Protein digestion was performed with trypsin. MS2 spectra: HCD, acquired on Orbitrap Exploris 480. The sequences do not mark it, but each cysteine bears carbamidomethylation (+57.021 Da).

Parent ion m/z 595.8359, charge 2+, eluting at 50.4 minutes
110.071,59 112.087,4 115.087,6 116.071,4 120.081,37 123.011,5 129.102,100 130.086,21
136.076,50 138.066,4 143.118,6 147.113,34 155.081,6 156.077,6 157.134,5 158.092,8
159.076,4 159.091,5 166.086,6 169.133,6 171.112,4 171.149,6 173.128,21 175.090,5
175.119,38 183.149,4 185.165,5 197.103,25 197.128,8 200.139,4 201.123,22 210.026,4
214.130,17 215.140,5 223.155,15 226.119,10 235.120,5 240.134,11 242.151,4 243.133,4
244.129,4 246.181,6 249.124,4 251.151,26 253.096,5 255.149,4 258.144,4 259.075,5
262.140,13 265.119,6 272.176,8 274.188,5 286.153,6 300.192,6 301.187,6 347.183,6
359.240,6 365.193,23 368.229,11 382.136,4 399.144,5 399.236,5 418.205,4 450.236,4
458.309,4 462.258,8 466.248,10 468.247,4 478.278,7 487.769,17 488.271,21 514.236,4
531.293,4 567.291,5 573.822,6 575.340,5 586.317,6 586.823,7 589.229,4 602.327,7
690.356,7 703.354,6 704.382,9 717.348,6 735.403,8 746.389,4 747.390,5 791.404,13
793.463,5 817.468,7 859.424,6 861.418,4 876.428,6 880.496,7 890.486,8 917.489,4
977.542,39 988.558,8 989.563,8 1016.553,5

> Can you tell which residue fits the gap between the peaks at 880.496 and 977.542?
The distance between the peaks is 97.046, which fits the residue mass of proline (P), 97.053.

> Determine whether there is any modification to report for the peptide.
No, none.

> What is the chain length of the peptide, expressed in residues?
Number of residues: 11.

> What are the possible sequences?
GRPSGFTITVR (0.99)

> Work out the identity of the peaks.
mz,ion
112.087,imm. R-NH3
120.081,imm. F
158.092,y1-NH3
175.119,y1
197.103,b2-NH3
214.130,b2
274.188,y2
450.236,b9-H2O^2+
703.354,b7
793.463,y7
880.496,y8
917.489,b9
977.542,y9
988.558,a10
989.563,a10 13C
1016.553,b10

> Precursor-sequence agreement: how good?
The error is +0.4 ppm, given a calculated m/z of 595.8357.

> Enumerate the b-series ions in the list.
b2, b7, b9 and b10.

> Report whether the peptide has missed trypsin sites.
No missed cleavages.